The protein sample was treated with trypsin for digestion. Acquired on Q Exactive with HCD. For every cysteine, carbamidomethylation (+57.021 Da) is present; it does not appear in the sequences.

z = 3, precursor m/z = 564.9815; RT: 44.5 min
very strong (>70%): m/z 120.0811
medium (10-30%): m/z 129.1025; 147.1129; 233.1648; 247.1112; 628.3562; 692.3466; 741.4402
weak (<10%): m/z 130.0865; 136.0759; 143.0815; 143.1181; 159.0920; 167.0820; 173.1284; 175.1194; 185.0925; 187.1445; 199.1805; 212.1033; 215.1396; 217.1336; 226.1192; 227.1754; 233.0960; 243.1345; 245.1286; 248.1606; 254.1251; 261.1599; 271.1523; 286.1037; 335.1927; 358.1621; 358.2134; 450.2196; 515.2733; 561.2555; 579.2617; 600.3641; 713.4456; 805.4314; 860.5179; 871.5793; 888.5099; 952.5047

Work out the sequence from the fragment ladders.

The 3+ precursor ion, m/z 564.9815, has neutral mass 1691.923 Da.

Starting from water plus a proton (19.018), the y series reads from the C-terminus:
y1 147.1129: +128.0951 = K
y2 248.1606: +101.0477 = T
y3 335.1927: +87.0321 = S
y4 450.2196: +115.0269 = D
y5 579.2617: +129.0421 = E
y6 692.3466: +113.0849 = L/I
y7 805.4314: +113.0848 = L/I
y8 952.5047: +147.0733 = F
MH+ - last y ion: 740.43 = unidentified residues

b ladder as read from the N-terminus, with a proton (1.007) as the base:
b2 271.1523: +270.1450 = a gap consistent with N + R
b4 515.2733: +244.1210 = a gap consistent with F + P, or L/I + M
b5 628.3562: +113.0829 = L/I
b6 741.4402: +113.0840 = L/I
b7 888.5099: +147.0697 = F

These singly charged ions give only part of the sequence: <270.1450><244.1210>LLFLLEDSTK. Any L could be I.

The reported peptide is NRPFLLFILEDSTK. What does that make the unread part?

- NR: calculated 270.144, observed 270.1450
- PF: calculated 244.121, observed 244.1210
Total: 1691.925 Da calculated, 1691.923 Da from the precursor.

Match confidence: secure
Ions assigned: 120.0811 (F immonium), 129.1025 (y1-H2O+), 628.3562 (b5+), 692.3466 (y6+), 233.1648 (int. FL-CO), 741.4402 (b6+), 147.1129 (y1+), 579.2617 (y5+), 335.1927 (y3+), 450.2196 (y4+), 130.0865 (y1-NH3+), 248.1606 (y2+), 515.2733 (b4+), 199.1805 (int. LL-CO), 254.1251 (b2-NH3+), 600.3641 (a5+), 888.5099 (b7+), 805.4314 (y7+), 261.1599 (int. FL), 271.1523 (b2+), 713.4456 (a6+), 215.1396 (int. LE-CO), 217.1336 (int. PF-CO), 227.1754 (int. LL), 245.1286 (int. PF), 860.5179 (a7+), 243.1345 (int. LE), 952.5047 (y8+), 561.2555 (y5-H2O+), 358.1621 (int. LED), 358.2134 (int. PFL), 159.0920 (y3-H2O++)